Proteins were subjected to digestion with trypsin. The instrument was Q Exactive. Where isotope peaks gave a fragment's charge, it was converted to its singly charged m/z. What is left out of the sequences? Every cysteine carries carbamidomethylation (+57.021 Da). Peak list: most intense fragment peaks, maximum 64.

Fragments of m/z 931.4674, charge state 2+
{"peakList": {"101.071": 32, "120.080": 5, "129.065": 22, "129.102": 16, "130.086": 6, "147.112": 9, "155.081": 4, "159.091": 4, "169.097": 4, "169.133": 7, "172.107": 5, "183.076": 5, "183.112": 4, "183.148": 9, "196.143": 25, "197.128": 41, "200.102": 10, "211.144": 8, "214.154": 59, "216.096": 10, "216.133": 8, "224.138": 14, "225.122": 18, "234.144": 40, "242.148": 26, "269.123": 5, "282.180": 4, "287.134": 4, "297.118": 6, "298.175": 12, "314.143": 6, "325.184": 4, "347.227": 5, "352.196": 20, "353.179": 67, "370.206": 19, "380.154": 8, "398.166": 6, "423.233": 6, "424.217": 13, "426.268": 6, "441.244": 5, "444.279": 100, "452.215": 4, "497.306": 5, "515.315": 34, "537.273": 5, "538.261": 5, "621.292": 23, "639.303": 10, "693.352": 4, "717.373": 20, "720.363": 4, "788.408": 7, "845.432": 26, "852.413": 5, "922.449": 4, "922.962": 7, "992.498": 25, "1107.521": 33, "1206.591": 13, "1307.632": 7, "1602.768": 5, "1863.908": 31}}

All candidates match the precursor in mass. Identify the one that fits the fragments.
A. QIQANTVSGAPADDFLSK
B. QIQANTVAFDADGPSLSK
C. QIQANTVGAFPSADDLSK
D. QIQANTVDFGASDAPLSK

D
Matched fragment ions of the b and y series: 9 for A, 9 for B, 9 for C and 15 for D.

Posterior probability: 0.99
Peak assignments: a1 = 101.07; imm. F = 120.08; int(GA) = 129.07; y1-H2O = 129.10; y1-NH3 = 130.09; y1 = 147.11; int(AP) = 169.10; int(QA-CO) = 172.11; int(PL-CO) = 183.15; int(QA) = 200.10; int(PL) = 211.14; a2 = 214.15; int(NT) = 216.10; y2-H2O = 216.13; b2-H2O = 224.14; b2-NH3 = 225.12; y2 = 234.14; b2 = 242.15; int(ANT-H2O) = 269.12; int(APL) = 282.18; int(ANT) = 287.13; int(PLS) = 298.18; int(QAN) = 314.14; y3 = 347.23; b3-H2O = 352.20; b3-NH3 = 353.18; b3 = 370.21; b4-H2O = 423.23; b4-NH3 = 424.22; y4-H2O = 426.27; b4 = 441.24; y4 = 444.28; y5-H2O = 497.31; y5 = 515.32; b5-H2O = 537.27; b5-NH3 = 538.26; b6-NH3 = 639.30; y7 = 717.37; y8 = 788.41; y9 = 845.43; b8-H2O = 852.41; precursor-H2O 2+ = 922.45; y10 = 992.50; y11 = 1107.52; y12 = 1206.59; y13 = 1307.63; y16-H2O = 1602.77